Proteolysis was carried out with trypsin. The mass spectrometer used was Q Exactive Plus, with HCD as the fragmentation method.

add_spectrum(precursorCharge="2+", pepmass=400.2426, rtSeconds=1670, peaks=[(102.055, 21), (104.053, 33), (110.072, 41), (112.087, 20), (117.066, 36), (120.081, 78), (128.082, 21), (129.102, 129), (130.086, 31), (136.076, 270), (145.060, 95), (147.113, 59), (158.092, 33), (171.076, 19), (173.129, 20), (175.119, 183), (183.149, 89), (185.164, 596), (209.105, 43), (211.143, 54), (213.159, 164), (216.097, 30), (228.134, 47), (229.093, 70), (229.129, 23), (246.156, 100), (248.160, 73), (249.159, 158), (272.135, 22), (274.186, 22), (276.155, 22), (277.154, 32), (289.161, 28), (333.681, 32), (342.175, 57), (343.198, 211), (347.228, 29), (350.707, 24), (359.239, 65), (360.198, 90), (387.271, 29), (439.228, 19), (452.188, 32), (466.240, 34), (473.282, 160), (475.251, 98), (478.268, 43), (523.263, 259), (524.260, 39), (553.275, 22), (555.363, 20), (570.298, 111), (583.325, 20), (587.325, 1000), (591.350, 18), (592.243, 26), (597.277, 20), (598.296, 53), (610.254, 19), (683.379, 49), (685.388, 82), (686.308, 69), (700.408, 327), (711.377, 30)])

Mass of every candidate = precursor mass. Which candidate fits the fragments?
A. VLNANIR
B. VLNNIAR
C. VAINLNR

B fits best. b and y ions with a match: 6 for A, 8 for B and 4 for C.

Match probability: 99%
Fragment annotation: 112.087 = imm R-NH3 | 158.092 = y1-NH3 | 175.119 = y1 | 185.164 = a2 | 213.159 = b2 | 228.134 = internal LN | 229.093 = internal NN | 229.129 = y2-NH3 | 246.156 = y2 | 342.175 = internal LNN | 350.707 = y6++ | 359.239 = y3 | 473.282 = y4 | 570.298 = y5-NH3 | 587.325 = y5 | 683.379 = y6-NH3 | 700.408 = y6
Apparently also in the isolation window: AHGGEASIMVTK [z=3] - 147.113 = y1 | 209.105 = b2 | 248.160 = y2 | 347.228 = y3 | 452.188 = b5 | 478.268 = y4 | 591.350 = y5 | 610.254 = b7